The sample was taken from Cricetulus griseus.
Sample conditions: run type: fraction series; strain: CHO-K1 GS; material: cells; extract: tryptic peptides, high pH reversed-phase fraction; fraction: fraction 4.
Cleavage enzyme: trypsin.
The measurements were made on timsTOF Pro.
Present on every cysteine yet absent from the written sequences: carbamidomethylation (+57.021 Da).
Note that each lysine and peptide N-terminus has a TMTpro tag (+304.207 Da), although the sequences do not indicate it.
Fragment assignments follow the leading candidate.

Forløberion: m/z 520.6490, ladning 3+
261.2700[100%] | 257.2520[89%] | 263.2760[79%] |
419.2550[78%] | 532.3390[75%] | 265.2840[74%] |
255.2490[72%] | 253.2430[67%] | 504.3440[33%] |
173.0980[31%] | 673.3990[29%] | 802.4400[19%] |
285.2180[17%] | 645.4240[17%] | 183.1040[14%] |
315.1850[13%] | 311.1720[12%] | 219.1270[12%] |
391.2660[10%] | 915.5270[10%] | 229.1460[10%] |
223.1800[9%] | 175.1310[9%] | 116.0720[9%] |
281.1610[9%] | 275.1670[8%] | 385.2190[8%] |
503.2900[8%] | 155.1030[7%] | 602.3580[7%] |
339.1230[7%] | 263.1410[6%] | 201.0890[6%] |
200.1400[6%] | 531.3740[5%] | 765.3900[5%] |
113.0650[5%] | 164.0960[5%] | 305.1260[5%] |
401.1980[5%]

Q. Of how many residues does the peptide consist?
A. 11 residues in total.

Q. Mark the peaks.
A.
419.26 b1
532.34 b2
504.34 a2
673.40 y6
802.44 y7
645.42 b3
391.27 a1
915.53 y8
385.22 y3-NH3
503.29 y4
602.36 y5

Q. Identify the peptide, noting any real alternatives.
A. NLIIEAVTNLR
Confidence: 99%